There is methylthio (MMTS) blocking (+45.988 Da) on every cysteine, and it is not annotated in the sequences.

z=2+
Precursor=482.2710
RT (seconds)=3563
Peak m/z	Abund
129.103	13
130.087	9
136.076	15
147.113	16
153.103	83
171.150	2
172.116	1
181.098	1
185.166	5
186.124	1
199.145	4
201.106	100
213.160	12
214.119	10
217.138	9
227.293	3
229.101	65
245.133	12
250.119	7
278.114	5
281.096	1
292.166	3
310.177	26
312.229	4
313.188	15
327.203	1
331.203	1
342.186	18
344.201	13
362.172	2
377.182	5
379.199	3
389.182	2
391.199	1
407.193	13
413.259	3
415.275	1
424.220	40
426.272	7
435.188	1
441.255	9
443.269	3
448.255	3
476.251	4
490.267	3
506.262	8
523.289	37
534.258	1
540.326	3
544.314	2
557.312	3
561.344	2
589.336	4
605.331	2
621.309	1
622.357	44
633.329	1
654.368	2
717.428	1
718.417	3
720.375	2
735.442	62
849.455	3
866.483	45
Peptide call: PMIVVNYK (prob. 0.99)
Modifications: none
Elemental formula: C45H74N10O11S
Theoretical neutral mass: 962.5259 Da
Share of listed intensity explained: 84%
Bond coverage: 7 of 7
Protein match: Heat shock 70 kDa protein 3 (HSP70-3, O65719)
Position in protein: 105-112
Species: Arabidopsis thaliana
Precursor neutral mass: 962.527 Da
Order not fixed by the main ion series: none
Fragment assignments:
| m/z | ion |
|---|---|
| 129.103 | y1-H2O |
| 130.087 | y1-NH3 |
| 136.076 | imm Y |
| 147.113 | y1 |
| 171.150 | int(VV-CO) |
| 185.166 | int(IV-CO) |
| 186.124 | int(VN-CO) |
| 199.145 | int(VV) |
| 201.106 | a2 |
| 213.160 | int(IV) |
| 214.119 | int(VN) |
| 217.138 | int(MI-CO) |
| 229.101 | b2 |
| 245.133 | int(MI) |
| 250.119 | int(NY-CO) |
| 278.114 | int(NY) |
| 292.166 | y2-H2O |
| 310.177 | y2 |
| 312.229 | int(IVV) |
| 313.188 | int(VVN) |
| 342.186 | b3 |
| 344.201 | int(MIV) |
| 377.182 | int(VNY) |
| 407.193 | y3-NH3 |
| 413.259 | a4 |
| 424.220 | y3 |
| 426.272 | int(IVVN) |
| 441.255 | b4 |
| 443.269 | int(MIVV) |
| 476.251 | int(VVNY) |
| 506.262 | y4-NH3 |
| 523.289 | y4 |
| 540.326 | b5 |
| 605.331 | y5-NH3 |
| 622.357 | y5 |
| 654.368 | b6 |
| 718.417 | y6-NH3 |
| 735.442 | y6 |
| 849.455 | y7-NH3 |
| 866.483 | y7 |

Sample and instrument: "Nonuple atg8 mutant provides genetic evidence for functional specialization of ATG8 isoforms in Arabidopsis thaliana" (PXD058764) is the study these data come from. Biological source: Arabidopsis thaliana. Sample conditions: strain: Col-0; material: seedlings, 7-day-old; extract: streptavidin pull-down of biotinylated proteins, on-bead trypsin digest. The sample was digested using trypsin. Spectra were acquired by HCD fragmentation; the instrument was Orbitrap Exploris 480.